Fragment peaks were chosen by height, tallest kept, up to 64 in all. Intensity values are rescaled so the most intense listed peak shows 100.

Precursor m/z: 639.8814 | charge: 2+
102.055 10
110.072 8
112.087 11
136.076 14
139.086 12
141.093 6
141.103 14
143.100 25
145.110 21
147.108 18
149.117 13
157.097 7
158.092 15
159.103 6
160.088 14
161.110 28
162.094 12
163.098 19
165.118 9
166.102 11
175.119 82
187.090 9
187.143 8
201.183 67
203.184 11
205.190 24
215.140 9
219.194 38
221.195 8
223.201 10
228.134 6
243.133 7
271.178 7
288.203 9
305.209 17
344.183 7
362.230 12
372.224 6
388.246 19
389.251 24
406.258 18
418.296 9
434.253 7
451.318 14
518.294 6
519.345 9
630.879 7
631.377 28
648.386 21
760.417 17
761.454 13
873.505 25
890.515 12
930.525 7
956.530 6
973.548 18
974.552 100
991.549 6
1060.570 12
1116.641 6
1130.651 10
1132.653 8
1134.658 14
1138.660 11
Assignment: (+304.21)-TIELETLR (70%); alternatively (+304.21)-TIEIETLR (30%)
Precursor neutral mass: 1277.748 Da
Explained peaks (best match): 102.055 (E immonium); 112.087 (R-NH3 immonium); 158.092 (y1-NH3); 175.119 (y1); 271.178 (y2-NH3); 288.203 (y2); 344.183 (internal LET); 372.224 (y3-NH3); 389.251 (y3); 406.258 (b1); 518.294 (y4); 519.345 (b2); 630.879 (parent-H2O²⁺); 631.377 (y5); 648.386 (b3); 760.417 (y6); 873.505 (y7); 890.515 (b5); 973.548 (b6-H2O); 991.549 (b6)

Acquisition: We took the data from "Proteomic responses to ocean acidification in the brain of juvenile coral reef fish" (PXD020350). The biological material was derived from Acanthochromis polyacanthus. Experimental condition: material: whole brain; time: juvenile, 5 weeks old; extract: protein, tryptic peptides, SCX fractionated; mixed channels: control and elevated CO2 (short-term, long-term, inter-generational) for sensitive and tolerant parental phenotypes. The peptides come from proteins digested with trypsin. Instrument: Q Exactive HF.